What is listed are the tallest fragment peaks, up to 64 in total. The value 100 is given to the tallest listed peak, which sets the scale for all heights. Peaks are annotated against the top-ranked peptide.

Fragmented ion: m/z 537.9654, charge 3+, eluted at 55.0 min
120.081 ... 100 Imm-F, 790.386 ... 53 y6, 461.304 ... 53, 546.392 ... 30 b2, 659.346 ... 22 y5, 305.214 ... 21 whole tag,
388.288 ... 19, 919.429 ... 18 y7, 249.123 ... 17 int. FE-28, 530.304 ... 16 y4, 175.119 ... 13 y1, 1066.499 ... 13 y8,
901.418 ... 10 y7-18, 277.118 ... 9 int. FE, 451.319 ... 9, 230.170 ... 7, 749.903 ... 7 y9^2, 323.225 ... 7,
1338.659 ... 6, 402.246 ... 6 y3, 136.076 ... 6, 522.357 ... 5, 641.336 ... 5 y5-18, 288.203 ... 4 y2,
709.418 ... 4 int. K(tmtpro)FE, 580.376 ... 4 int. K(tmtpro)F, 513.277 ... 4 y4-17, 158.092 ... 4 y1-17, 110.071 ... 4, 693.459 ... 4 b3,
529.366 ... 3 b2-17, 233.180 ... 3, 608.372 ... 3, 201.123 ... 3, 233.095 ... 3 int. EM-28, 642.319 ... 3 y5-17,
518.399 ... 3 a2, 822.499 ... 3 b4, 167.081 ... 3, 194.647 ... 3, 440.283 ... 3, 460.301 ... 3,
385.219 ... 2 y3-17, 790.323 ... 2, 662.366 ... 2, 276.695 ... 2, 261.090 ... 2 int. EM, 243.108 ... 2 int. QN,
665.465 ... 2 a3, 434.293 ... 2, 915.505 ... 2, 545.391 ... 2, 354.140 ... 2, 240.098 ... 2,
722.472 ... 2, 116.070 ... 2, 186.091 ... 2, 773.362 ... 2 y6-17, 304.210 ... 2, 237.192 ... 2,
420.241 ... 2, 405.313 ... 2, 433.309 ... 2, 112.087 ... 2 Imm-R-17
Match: IK(tmtpro)FEMEQNLR, 99%
Mods: a TMTpro tag on K2
Molecular formula: C65[13C]7H119N17[15N]2O20S
Monoisotopic mass: 1610.8775 Da
Share of listed intensity explained: 70%
Cleavages seen: 9 of 9

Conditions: The biological material was derived from Homo sapiens. Proteolysis was carried out with trypsin. Fragmentation by HCD; spectra measured on Orbitrap Exploris 480.